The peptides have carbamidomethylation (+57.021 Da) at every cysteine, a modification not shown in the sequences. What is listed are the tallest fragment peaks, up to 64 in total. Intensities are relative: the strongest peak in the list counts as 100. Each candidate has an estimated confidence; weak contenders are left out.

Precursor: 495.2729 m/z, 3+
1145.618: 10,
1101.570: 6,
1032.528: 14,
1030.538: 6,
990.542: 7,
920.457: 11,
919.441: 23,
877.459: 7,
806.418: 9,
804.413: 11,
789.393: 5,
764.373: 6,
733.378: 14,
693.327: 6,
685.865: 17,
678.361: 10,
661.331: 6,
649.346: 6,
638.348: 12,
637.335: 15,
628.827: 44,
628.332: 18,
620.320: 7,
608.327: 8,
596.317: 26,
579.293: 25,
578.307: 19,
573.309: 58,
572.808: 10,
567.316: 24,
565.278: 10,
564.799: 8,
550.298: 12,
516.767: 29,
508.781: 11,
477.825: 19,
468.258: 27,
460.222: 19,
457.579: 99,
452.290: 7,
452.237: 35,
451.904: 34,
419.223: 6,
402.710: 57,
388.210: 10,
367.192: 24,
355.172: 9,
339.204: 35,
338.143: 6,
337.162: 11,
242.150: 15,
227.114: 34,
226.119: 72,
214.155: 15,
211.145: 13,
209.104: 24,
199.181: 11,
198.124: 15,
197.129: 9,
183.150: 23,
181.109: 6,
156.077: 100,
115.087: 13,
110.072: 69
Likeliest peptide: LPQLIDAHQLQAH [confident, 99%]
Formula: C66H106N20O19 | Precursor error: +1.7 ppm | Bonds covered: 12 of 12 | Species: Homo sapiens | Observed mass: 1482.797 Da
Fragment annotation: {"immonium H": 110.072, "y1": 156.077, "a2": 183.150, "y2-H2O": 209.104, "b2": 211.145, "QL-CO internal": 214.155, "y4-NH3²⁺": 226.119, "y2": 227.114, "QL internal": 242.150, "y3-H2O": 337.162, "y3-NH3": 338.143, "b3": 339.204, "y3": 355.172, "y6²⁺": 367.192, "y7²⁺": 402.710, "b4": 452.290, "y12³⁺": 457.579, "y8²⁺": 460.222, "y4": 468.258, "b9²⁺": 508.781, "y9²⁺": 516.767, "y10-NH3²⁺": 564.799, "PQLID internal": 567.316, "y10²⁺": 573.309, "y5-NH3": 579.293, "y5": 596.317, "y11-H2O²⁺": 628.332, "y11-NH3²⁺": 628.827, "y11²⁺": 637.335, "PQLIDA internal": 638.348, "y12²⁺": 685.865, "y6": 733.378, "y7": 804.413, "y8": 919.441, "y9": 1032.528, "y10": 1145.618}

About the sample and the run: Derived from Homo sapiens. MS2 fragmentation method: HCD.